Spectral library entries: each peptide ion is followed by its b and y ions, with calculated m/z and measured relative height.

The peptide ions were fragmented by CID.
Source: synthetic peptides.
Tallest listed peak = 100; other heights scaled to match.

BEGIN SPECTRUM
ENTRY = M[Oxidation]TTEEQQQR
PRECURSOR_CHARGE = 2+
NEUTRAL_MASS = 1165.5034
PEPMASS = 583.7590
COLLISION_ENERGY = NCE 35
No.|mz|I|Ion
1|175.119|20|y1
2|249.090|79|b2
3|303.178|29|y2
4|344.672|13|y5^2+
5|350.138|11|b3
6|409.194|12|y6^2+
7|431.236|46|y3
8|479.181|37|b4
9|510.241|9|y8^2+
10|559.295|80|y4
11|608.223|47|b5
12|688.337|100|y5
13|736.282|27|b6
14|817.380|66|y6
15|864.340|27|b7
16|918.428|76|y7
17|992.399|18|b8
END SPECTRUM

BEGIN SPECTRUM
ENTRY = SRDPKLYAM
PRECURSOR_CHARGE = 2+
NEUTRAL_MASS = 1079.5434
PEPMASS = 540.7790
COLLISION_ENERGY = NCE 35
No.|mz|I|Ion
1|221.095|7|y2
2|244.140|5|b2
3|313.173|1|y5^2+
4|349.203|4|b6^2+
5|359.167|100|b3
6|384.159|7|y3
7|419.212|1|y7^2+
8|430.735|35|b7^2+
9|456.220|3|b4
10|466.253|59|b8^2+
11|497.243|5|y4
12|497.263|5|y8^2+
13|584.315|22|b5
14|625.338|1|y5
15|697.399|24|b6
16|722.391|61|y6
17|837.417|2|y7
18|860.462|13|b7
19|931.500|2|b8
END SPECTRUM

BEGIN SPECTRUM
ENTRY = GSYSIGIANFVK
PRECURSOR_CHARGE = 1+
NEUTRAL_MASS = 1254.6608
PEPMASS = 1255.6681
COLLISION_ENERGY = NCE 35
No.|mz|I|Ion
1|393.250|2|y3
2|507.293|37|y4
3|565.262|4|b6
4|578.330|68|y5
5|678.346|3|b7
6|691.414|16|y6
7|748.435|100|y7
8|749.383|10|b8
9|861.519|45|y8
10|863.426|5|b9
11|948.551|48|y9
12|1010.494|46|b10
13|1109.563|23|b11
14|1111.615|22|y10
END SPECTRUM

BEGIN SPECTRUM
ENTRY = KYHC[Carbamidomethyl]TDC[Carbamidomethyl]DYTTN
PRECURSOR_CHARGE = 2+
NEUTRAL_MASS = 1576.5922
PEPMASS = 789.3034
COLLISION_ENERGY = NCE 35
No.|mz|I|Ion
1|234.108|5|y2
2|292.166|5|b2
3|335.156|5|y3
4|403.169|1|b6^2+
5|429.224|12|b3
6|483.184|1|b7^2+
7|498.219|8|y4
8|540.697|6|b8^2+
9|589.255|10|b4
10|613.246|4|y5
11|622.229|20|b9^2+
12|643.724|1|y10^2+
13|672.753|49|b10^2+
14|690.303|10|b5
15|723.277|100|b11^2+
16|725.256|3|y11^2+
17|773.277|14|y6
18|805.330|27|b6
19|888.304|4|y7
20|965.360|9|b7
21|989.352|6|y8
22|1080.387|38|b8
23|1149.382|10|y9
24|1243.451|48|b9
25|1286.441|12|y10
26|1344.498|30|b10
27|1445.546|2|b11
28|1449.505|2|y11
END SPECTRUM

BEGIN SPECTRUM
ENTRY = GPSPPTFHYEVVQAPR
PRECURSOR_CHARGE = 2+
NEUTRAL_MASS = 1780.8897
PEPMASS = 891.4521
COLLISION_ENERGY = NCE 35
No.|mz|I|Ion
1|272.172|1|y2
2|339.166|1|b4
3|343.209|1|y3
4|411.201|1|b8^2+
5|436.219|1|b5
6|471.267|2|y4
7|481.259|1|y8^2+
8|537.267|1|b6
9|549.788|1|y9^2+
10|557.254|1|b10^2+
11|570.336|3|y5
12|623.322|1|y10^2+
13|656.322|1|b12^2+
14|669.404|3|y6
15|673.846|1|y11^2+
16|684.335|2|b7
17|720.351|1|b13^2+
18|722.373|5|y12^2+
19|755.870|1|b14^2+
20|770.899|100|y13^2+
21|798.447|4|y7
22|804.396|1|b15^2+
23|814.415|13|y14^2+
24|821.394|2|b8
25|862.941|1|y15^2+
26|961.510|7|y8
27|984.457|1|b9
28|1098.569|12|y9
29|1113.500|1|b10
30|1212.568|2|b11
31|1245.637|4|y10
32|1311.637|2|b12
33|1346.685|2|y11
34|1439.695|1|b13
35|1443.738|4|y12
36|1510.733|1|b14
37|1540.791|2|y13
38|1607.785|1|b15
39|1627.823|1|y14
END SPECTRUM

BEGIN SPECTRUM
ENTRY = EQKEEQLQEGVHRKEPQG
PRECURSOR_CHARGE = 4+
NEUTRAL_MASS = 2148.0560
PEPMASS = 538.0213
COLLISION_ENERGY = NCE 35
No.|mz|I|Ion
1|204.098|1|y2
2|258.108|3|b2
3|258.127|3|b4^2+
4|301.151|2|y3
5|317.510|1|y8^3+
6|357.698|1|y6^2+
7|379.532|1|y10^3+
8|386.203|1|b3
9|422.218|13|y11^3+
10|426.228|3|y7^2+
11|430.193|1|y4
12|443.219|2|b7^2+
13|459.913|27|y12^3+
14|475.762|3|y8^2+
15|479.232|2|b12^3+
16|502.599|10|y13^3+
17|504.273|23|y9^2+
18|507.249|2|b8^2+
19|515.246|12|b4
20|545.613|1|y14^3+
21|558.288|1|y5
22|568.794|59|y10^2+
23|588.627|4|y15^3+
24|600.281|1|b10^2+
25|616.978|1|b15^3+
26|631.326|18|y16^3+
27|632.823|100|y11^2+
28|644.289|3|b5
29|649.329|1|b16^3+
30|649.815|1|b11^2+
31|674.012|1|y17^3+
32|689.365|75|y12^2+
33|714.389|1|y6
34|718.344|1|b12^2+
35|753.395|5|y13^2+
36|772.347|1|b6
37|796.395|1|b13^2+
38|851.448|1|y7
39|860.442|1|b14^2+
40|882.437|1|y15^2+
41|885.431|1|b7
42|924.964|1|b15^2+
43|1007.538|1|y9
44|1013.490|1|b8
45|1136.581|1|y10
46|1199.554|1|b10
END SPECTRUM

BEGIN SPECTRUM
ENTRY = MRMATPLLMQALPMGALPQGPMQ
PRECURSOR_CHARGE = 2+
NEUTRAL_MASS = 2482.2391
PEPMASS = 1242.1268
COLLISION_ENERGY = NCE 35
No.|mz|I|Ion
1|375.170|2|y3
2|432.191|2|y4
3|560.250|1|y5
4|591.274|3|b5
5|622.819|2|b11^2+
6|657.302|37|y6
7|679.361|2|b12^2+
8|727.888|2|b13^2+
9|770.387|13|y7
10|793.408|1|b14^2+
11|841.424|1|y8
12|857.437|4|b16^2+
13|898.445|6|y9
14|913.979|3|b17^2+
15|914.495|8|b8
16|1026.535|3|b19^2+
17|1029.486|4|y10
18|1045.536|15|b9
19|1055.046|13|b20^2+
20|1126.538|84|y11
21|1169.092|29|b22^2+
22|1173.594|11|b10
23|1176.607|13|y22^2+
24|1310.660|3|y13
25|1357.715|100|b12
26|1438.718|5|y14
27|1454.768|4|b13
28|1569.759|5|y15
29|1585.808|7|b14
30|1642.830|2|b15
31|1682.843|5|y16
32|1713.867|9|b16
33|1795.927|1|y17
34|1826.951|64|b17
35|1892.979|5|y18
36|1994.027|1|y19
END SPECTRUM

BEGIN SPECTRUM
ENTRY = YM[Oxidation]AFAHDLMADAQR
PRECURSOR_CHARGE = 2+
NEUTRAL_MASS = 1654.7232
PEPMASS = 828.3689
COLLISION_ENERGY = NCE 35
No.|mz|I|Ion
1|303.178|2|y2
2|311.106|10|b2
3|374.215|49|y3
4|382.143|15|b3
5|460.219|1|y8^2+
6|483.213|1|b8^2+
7|489.242|16|y4
8|529.212|24|b4
9|560.279|28|y5
10|564.267|6|y10^2+
11|584.252|2|b10^2+
12|600.249|9|b5
13|637.801|14|y11^2+
14|641.765|2|b11^2+
15|673.320|49|y12^2+
16|677.284|3|b12^2+
17|691.319|33|y6
18|737.308|23|b6
19|741.313|3|b13^2+
20|746.837|15|y13^2+
21|804.403|44|y7
22|852.334|19|b7
23|919.430|60|y8
24|965.419|17|b8
25|1056.489|100|y9
26|1096.459|17|b9
27|1127.526|64|y10
28|1167.496|11|b10
29|1274.595|20|y11
30|1282.523|43|b11
31|1345.632|25|y12
32|1353.560|2|b12
33|1481.619|8|b13
34|1492.667|1|y13
END SPECTRUM

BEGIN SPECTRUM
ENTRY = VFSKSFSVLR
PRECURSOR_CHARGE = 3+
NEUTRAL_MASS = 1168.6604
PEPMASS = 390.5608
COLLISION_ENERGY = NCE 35
No.|mz|I|Ion
1|144.605|1|y2^2+
2|175.119|1|y1
3|194.139|1|y3^2+
4|231.639|1|b4^2+
5|237.655|1|y4^2+
6|247.144|9|b2
7|275.155|1|b5^2+
8|288.203|4|y2
9|311.190|1|y5^2+
10|334.176|1|b3
11|348.689|1|b6^2+
12|354.706|1|y6^2+
13|387.271|1|y3
14|418.753|2|y7^2+
15|441.740|1|b8^2+
16|462.269|100|y8^2+
17|462.271|100|b4
18|474.303|3|y4
19|498.282|1|b9^2+
20|535.803|37|y9^2+
21|549.303|1|b5
22|621.372|1|y5
23|696.372|1|b6
24|708.404|4|y6
25|783.404|1|b7
26|836.499|1|y7
27|882.472|1|b8
28|923.531|1|y8
END SPECTRUM

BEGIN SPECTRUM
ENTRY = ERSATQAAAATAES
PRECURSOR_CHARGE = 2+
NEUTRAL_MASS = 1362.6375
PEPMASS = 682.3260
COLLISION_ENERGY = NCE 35
No.|mz|I|Ion
1|235.092|5|y2
2|286.151|2|b2
3|306.130|5|y3
4|373.183|9|b3
5|407.177|18|y4
6|408.204|4|b8^2+
7|443.723|3|b9^2+
8|444.220|11|b4
9|478.214|18|y5
10|479.241|8|b10^2+
11|529.765|13|b11^2+
12|545.268|4|b5
13|549.251|18|y6
14|565.283|13|b12^2+
15|617.805|1|y13^2+
16|620.289|9|y7
17|629.805|100|b13^2+
18|673.326|41|b6
19|691.326|2|y8
20|744.363|16|b7
21|815.401|39|b8
22|819.384|3|y9
23|886.438|50|b9
24|920.432|3|y10
25|957.475|66|b10
26|991.469|1|y11
27|1058.522|32|b11
28|1078.501|2|y12
29|1129.560|28|b12
30|1258.602|1|b13
END SPECTRUM

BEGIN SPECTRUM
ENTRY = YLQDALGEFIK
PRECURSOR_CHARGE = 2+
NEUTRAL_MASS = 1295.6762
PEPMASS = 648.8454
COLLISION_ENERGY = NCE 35
No.|mz|I|Ion
1|260.197|4|y2
2|277.155|26|b2
3|389.229|1|y7^2+
4|405.213|17|b3
5|407.265|20|y3
6|510.772|50|y9^2+
7|520.240|13|b4
8|536.308|13|y4
9|567.314|10|y10^2+
10|591.277|19|b5
11|593.329|100|y5
12|704.361|30|b6
13|706.413|52|y6
14|761.383|8|b7
15|777.451|27|y7
16|890.425|10|b8
17|892.477|76|y8
18|1020.536|97|y9
19|1037.494|6|b9
20|1133.620|5|y10
21|1150.578|18|b10
END SPECTRUM

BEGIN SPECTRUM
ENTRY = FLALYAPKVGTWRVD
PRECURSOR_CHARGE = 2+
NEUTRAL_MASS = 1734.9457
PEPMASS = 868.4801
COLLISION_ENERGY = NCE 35
No.|mz|I|Ion
1|261.160|4|b2
2|332.197|10|b3
3|389.214|2|y3
4|445.281|3|b4
5|452.768|1|b8^2+
6|480.767|1|y8^2+
7|502.302|1|b9^2+
8|529.293|6|y9^2+
9|564.812|4|y10^2+
10|575.294|3|y4
11|581.337|2|b11^2+
12|608.344|5|b5
13|646.343|6|y11^2+
14|674.377|1|b12^2+
15|676.341|3|y5
16|679.381|11|b6
17|702.885|14|y12^2+
18|733.363|21|y6
19|738.404|27|y13^2+
20|752.427|16|b13^2+
21|776.434|1|b7
22|794.946|5|y14^2+
23|801.961|20|b14^2+
24|832.431|15|y7
25|904.529|2|b8
26|960.526|4|y8
27|1003.598|9|b9
28|1057.579|100|y9
29|1060.619|3|b10
30|1128.616|45|y10
31|1161.667|1|b11
32|1291.679|30|y11
33|1347.746|1|b12
34|1404.763|3|y12
35|1475.801|3|y13
36|1503.847|1|b13
END SPECTRUM